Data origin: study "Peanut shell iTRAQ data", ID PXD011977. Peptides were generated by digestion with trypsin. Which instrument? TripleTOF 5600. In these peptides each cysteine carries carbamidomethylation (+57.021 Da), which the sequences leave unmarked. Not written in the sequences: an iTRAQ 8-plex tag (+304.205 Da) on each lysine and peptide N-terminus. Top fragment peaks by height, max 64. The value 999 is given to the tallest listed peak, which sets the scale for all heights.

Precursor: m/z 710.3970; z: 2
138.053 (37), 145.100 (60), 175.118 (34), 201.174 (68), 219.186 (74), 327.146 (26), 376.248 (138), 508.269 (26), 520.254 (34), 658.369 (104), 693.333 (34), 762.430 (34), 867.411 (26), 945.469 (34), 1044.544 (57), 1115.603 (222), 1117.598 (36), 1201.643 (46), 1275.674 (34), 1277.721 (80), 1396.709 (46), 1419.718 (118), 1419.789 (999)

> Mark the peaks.
ion	m/z
y1 +R	175.118
y6	658.369
y9 +TAD	945.469
y10 +V	1044.544
b1 +A	376.248
b5	762.430
b9	1117.598
precursor	1419.789

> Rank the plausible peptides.
AVTADGQAVQR (99%)

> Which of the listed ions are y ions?
y1, y6, y9 and y10.